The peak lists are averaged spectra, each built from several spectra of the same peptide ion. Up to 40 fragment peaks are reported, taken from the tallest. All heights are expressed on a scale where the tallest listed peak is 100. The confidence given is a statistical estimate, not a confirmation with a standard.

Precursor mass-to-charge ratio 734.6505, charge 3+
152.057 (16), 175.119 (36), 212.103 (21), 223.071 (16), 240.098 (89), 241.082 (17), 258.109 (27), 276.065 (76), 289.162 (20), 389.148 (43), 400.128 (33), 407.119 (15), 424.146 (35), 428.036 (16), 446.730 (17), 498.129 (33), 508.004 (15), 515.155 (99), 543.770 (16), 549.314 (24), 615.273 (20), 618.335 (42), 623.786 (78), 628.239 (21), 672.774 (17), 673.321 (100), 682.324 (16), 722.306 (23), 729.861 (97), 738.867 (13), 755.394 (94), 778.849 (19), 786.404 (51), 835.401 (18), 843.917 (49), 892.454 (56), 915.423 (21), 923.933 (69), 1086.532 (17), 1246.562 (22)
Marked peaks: y1 = 175.119 | y2 = 289.162 | y4 = 549.314 | y10^2 = 672.774 | y11^2 = 722.306 | y12^2 = 778.849 | b2 = 258.109 | y5-H3PO4 = 618.335 | y6-H3PO4 = 755.394 | y7-H3PO4 = 892.454 | y7-H3PO4^2 = 446.730 | y9-H3PO4 = 1086.532 | y9-H3PO4^2 = 543.770 | y10-H3PO4 = 1246.562 | y10-H3PO4^2 = 623.786 | y11-H3PO4^2 = 673.321 | y12-H3PO4^2 = 729.861 | y13-H3PO4^2 = 786.404 | y14-H3PO4^2 = 843.917 | y15-H3PO4^2 = 923.933 | b2-H2O = 240.098 | b2-NH3 = 241.082 | b3-H2O = 400.128 | b4-H2O = 515.155 | b5-H2O = 628.239 | int(C[+57.0215]D) = 276.065 | int(C[+57.0215]DL) = 389.148
Top candidate: EQC[+57.0215]DLLVC[+57.0215]GHHHS[+79.9663]FINR
Estimated probability: 99%
Formula: C89H137N30O30PS2
Explained intensity: 83%
Species: Escherichia coli

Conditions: The sample was sourced from Escherichia coli. How were the ions fragmented? By HCD.